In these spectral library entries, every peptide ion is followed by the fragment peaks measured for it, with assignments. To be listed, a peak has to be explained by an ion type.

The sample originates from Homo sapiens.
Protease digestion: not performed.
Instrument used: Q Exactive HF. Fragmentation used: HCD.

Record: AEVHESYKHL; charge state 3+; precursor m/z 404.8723
84.045 (962) Imm-E-18
84.081 (1549) Imm-K-17
86.097 (3235) Imm-L/I
102.056 (3337) Imm-E
110.072 (8696) Imm-H
132.103 (1165) y1
136.076 (1472) Imm-Y
173.092 (9800) a2
201.088 (4329) b2
209.140 (1527) int VH-28
237.135 (4553) int VH
251.151 (941) y2-18
267.109 (1932) int HE
269.161 (8662) y2
348.167 (1637) int EVH-18
366.178 (2703) int EVH
397.257 (862) y3
448.225 (1417) y7-18(2+)
457.231 (10000) y7(2+)
495.221 (637) int EVHE
497.759 (640) y8-18(2+)
498.249 (942) y8-17(2+)
506.765 (3970) y8(2+)
562.280 (2800) y9-18(2+)
571.287 (1472) y9(2+)
647.353 (1907) y5
758.387 (1096) y6-18
776.395 (2781) y6
913.453 (703) y7
Match probability: 99%

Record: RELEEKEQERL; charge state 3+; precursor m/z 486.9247
102.056 (620) Imm-E
132.102 (10000) y1
399.235 (524) b3
417.246 (361) y3
457.733 (613) b7(2+)
480.920 (426) prec-18(3+)
481.251 (766) prec-17(3+)
500.283 (359) a4
528.279 (1450) b4
545.306 (1093) y4
629.325 (462) a5
639.311 (402) b5-18
657.321 (1646) b5
674.349 (2054) y5
Match probability: 99%

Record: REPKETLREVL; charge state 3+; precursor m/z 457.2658
102.056 (2175) Imm-E
112.088 (758) Imm-R-17
132.102 (5513) y1
226.156 (1772) int PK
227.103 (1921) int EP
231.171 (738) y2
247.148 (861) b4-18(2+)
258.157 (1223) a2
269.126 (1154) b2-17
286.151 (10000) b2
311.670 (3359) b5-18(2+)
320.675 (5386) b5(2+)
383.204 (2512) b3
451.262 (4248) prec-18(3+)
505.793 (1085) b8(2+)
511.300 (3687) b4
516.314 (1678) y4
542.821 (1337) y9(2+)
570.313 (5376) b9(2+)
619.846 (4421) b10(2+)
629.399 (3062) y5
730.448 (7935) y6
841.481 (1519) y7-18
859.489 (5552) y7
Match probability: 99%

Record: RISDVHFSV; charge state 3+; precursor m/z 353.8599
86.097 (3936) Imm-L/I
88.040 (791) Imm-D
110.072 (10000) Imm-H
118.087 (2252) y1
120.081 (6660) Imm-F
205.118 (185) y2
235.108 (575) int FS
237.135 (992) int VH
242.198 (410) a2
270.193 (1015) b2
285.135 (499) int HF
339.215 (271) b3-18
345.689 (313) b6-18(2+)
352.162 (255) int DVH
357.226 (388) b3
384.203 (284) int VHF
428.227 (556) b7(2+)
454.237 (235) b4-18
462.738 (1337) b8-18(2+)
471.234 (210) y4-18
471.744 (1039) b8(2+)
472.251 (4302) b4
571.320 (4563) b5
680.386 (205) a6
708.380 (1243) b6
Match probability: 99%

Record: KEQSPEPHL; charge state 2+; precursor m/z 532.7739
84.045 (872) Imm-E-18
84.081 (10000) Imm-K-17
86.097 (2556) Imm-L/I
101.071 (406) Imm-Q
101.108 (591) a1
102.056 (967) Imm-E
110.072 (3918) Imm-H
132.102 (671) y1
240.134 (1334) b2-18
241.119 (313) b2-17
258.145 (561) b2
269.161 (1465) y2
348.203 (319) y3-18
366.214 (3938) y3
467.226 (1215) b8(2+)
473.237 (422) b4
524.260 (536) prec-17(2+)
592.310 (800) y5
679.343 (507) y6
681.322 (377) b6-18
682.307 (296) b6-17
699.331 (1683) b6
790.374 (554) y7-17
796.380 (531) b7
807.403 (300) y7
936.443 (477) y8
Match probability: 99%